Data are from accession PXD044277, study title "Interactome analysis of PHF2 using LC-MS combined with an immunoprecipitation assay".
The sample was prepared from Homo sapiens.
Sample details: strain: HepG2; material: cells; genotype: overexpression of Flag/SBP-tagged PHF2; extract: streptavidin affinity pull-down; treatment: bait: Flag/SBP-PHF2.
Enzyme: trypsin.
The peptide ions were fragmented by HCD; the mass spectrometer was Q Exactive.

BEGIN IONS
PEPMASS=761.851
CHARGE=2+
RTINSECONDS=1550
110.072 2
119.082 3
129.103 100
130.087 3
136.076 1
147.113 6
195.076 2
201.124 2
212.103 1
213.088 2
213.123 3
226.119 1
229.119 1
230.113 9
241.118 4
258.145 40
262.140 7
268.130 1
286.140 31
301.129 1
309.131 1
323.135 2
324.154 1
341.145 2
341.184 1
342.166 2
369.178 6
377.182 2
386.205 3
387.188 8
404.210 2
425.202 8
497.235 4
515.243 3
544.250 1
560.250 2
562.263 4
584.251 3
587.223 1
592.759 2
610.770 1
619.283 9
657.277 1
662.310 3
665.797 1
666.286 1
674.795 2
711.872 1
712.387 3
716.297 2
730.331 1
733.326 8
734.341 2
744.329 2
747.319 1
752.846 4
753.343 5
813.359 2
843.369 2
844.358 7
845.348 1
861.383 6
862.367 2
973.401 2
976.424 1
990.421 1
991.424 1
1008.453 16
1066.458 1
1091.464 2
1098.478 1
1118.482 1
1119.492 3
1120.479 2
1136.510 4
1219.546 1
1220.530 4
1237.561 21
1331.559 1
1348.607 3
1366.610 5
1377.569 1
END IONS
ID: [Carbamidomethyl]-VETQFQNGHYDK
Posterior probability: 80%
Assignments:
- imm H, 110.072
- a1, 129.103
- y1-NH3, 130.087
- imm Y, 136.076
- y1, 147.113
- internal TQ-H2O, 212.103
- internal TQ, 230.113
- a2, 258.145
- y2, 262.140
- b2-H2O, 268.130
- b2, 286.140
- internal HY, 301.129
- internal NGH, 309.131
- b3-H2O, 369.178
- internal TQF, 377.182
- b3, 387.188
- y3, 425.202
- b4-H2O, 497.235
- b4, 515.243
- y4-H2O, 544.250
- y9-NH3^2, 560.250
- y4, 562.263
- y10-NH3^2, 610.770
- y5, 619.283
- b5, 662.310
- y11-H2O^2, 674.795
- y6-NH3, 716.297
- y6, 733.326
- p-H2O^2, 752.846
- p-NH3^2, 753.343
- y7-H2O, 843.369
- y7-NH3, 844.358
- y7, 861.383
- y8-NH3, 991.424
- y8, 1008.453
- y9-NH3, 1119.492
- y9, 1136.510
- y10-H2O, 1219.546
- y10-NH3, 1220.530
- y10, 1237.561
- y11, 1366.610